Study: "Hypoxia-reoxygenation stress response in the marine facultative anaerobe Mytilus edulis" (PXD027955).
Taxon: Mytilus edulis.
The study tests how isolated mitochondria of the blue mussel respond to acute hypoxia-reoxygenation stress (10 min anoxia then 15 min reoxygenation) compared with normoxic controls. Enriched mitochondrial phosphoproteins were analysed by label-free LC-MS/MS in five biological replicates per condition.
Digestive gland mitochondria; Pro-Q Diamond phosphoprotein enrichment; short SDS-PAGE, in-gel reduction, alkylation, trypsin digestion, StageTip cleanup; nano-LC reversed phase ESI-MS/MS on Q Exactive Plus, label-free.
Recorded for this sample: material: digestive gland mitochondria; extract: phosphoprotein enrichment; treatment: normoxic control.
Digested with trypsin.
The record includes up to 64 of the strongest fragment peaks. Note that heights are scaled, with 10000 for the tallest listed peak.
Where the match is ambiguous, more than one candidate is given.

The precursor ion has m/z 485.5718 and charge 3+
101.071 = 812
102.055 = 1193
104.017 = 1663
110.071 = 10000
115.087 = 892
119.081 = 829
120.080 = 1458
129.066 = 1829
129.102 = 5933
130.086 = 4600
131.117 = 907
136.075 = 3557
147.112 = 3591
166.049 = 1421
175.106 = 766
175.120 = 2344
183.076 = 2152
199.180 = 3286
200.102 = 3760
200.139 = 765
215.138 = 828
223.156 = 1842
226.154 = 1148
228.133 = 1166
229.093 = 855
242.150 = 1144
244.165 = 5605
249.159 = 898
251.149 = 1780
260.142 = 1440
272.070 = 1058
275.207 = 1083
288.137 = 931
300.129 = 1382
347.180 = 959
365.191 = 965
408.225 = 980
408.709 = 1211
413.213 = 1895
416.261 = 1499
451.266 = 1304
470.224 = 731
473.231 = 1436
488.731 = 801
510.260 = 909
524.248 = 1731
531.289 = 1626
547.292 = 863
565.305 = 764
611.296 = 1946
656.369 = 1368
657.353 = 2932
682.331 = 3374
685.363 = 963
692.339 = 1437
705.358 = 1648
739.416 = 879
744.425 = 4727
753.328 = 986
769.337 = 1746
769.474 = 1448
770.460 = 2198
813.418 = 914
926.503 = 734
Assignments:
mz,ion
147.112,y1
510.260,y4
753.328,y6
251.149,b2
365.191,b3
565.305,b5
408.709,b7 2+
473.231,b8 2+
129.102,y1-H2O
130.086,y1-NH3
347.180,b3-H2O
547.292,b5-H2O
223.156,a2
102.055,immonium E
110.071,immonium H
120.080,immonium F
Assignment: HLNLSHNEFSEK (0.99)
PTMs: none
Elemental formula: C63H95N19O21
Precursor mass error: -1.0 ppm
Matched intensity: 33%
Bond coverage: 7 of 11
Neutral mass: 1453.694 Da